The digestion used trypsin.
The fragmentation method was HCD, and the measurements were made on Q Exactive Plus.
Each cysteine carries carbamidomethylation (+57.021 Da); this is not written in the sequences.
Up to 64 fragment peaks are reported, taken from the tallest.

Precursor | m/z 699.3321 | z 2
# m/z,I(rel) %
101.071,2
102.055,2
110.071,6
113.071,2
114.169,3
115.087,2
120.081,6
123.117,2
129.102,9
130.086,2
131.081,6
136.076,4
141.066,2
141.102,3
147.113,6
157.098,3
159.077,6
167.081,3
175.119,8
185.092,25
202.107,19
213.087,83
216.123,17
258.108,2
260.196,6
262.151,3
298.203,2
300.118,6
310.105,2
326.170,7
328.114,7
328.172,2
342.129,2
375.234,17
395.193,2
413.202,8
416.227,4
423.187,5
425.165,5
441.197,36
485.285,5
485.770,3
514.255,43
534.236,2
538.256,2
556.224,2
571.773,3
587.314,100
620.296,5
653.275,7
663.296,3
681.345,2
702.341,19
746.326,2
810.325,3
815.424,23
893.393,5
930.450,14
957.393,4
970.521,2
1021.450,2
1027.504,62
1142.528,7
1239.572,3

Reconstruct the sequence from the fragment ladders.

Since the precursor at m/z 699.3321 has charge 2+, its neutral mass is 1396.650 Da.

y ions in order from the C-terminus, measured from water plus a proton (19.018):
y1 175.119: +156.101 = R
y2 262.151: +87.032 = S
y3 375.234: +113.083 = L/I
y5 587.314: +212.080 = maybe D + P; order not shown
y6 702.341: +115.027 = D
y7 815.424: +113.083 = L/I
y8 930.450: +115.026 = D
y9 1027.504: +97.054 = P
y10 1142.528: +115.024 = D
y11 1239.572: +97.044 = P
Taking the last y ion from MH+ leaves 158.08 = maybe A + S, or G + T; order not shown

Partial sequence: [158.08]PDPDLD[212.080]LSR. L stands for leucine or isoleucine, which have the same mass.

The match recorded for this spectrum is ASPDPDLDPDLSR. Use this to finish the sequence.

Gap 158.08 -> AS (158.069)
Gap 212.080 -> PD (212.080)
The peptide's calculated mass is 1396.647 Da.

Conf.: 99%
Peak annotations:
131.081  a2
141.066  b2-H2O
157.098  int. SP-CO
159.077  b2
167.081  int. SP-H2O
175.119  y1
185.092  int. SP
213.087  int. PD
262.151  y2
300.118  int. SPD
326.170  int. PDL
328.114  int. DPD
375.234  y3
413.202  int. PDLS
425.165  int. PDPD
441.197  int. DPDL
514.255  y9²⁺
571.773  y10²⁺
587.314  y5
620.296  y11²⁺
653.275  int. PDPDLD
702.341  y6
815.424  y7
930.450  y8
1027.504  y9
1142.528  y10
1239.572  y11